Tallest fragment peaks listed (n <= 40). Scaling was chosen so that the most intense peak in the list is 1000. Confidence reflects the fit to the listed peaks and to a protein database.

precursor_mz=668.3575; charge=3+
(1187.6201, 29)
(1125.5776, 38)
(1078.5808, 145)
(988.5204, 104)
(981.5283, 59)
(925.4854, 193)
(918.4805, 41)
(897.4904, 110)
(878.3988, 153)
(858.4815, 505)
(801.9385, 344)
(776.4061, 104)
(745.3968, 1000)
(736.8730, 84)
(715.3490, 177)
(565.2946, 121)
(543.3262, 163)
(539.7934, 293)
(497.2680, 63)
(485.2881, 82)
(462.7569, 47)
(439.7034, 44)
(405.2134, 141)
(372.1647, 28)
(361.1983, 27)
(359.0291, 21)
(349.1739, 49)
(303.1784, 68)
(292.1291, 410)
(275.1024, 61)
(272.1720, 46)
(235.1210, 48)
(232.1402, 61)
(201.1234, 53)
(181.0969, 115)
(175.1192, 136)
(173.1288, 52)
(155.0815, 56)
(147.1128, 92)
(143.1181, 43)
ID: RGASQASGPLPGPHFPLTGR, fairly confident
Modifications: none
Monoisotopic mass: 2002.0497 Da
Matched intensity: 26%
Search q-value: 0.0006
Organism: Mus musculus
Order taken from the database: R1-G8, P9-L10, P13-F15, P16-T18
Peak annotations: 175.1192 is y(1) +R, 232.1402 is y(2) +G, 543.3262 is y(5) +PLT, 462.7569 is y(8)++ +PHF, 981.5283 is y(9) +G, 1078.5808 is y(10) +P, 539.7934 is y(10)++, 715.3490 is b(8), 925.4854 is b(10) +PL, 349.1739 is b(8)-H2O++, 897.4904 is a(10)

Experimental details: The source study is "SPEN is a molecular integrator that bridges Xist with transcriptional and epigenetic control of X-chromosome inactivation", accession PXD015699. The biological material was derived from Mus musculus. Recorded for this sample: material: nuclear extract; extract: GFP-trap immunoprecipitate. Cleavage enzyme: trypsin. Spectra were recorded on Q Exactive HF-X using HCD fragmentation.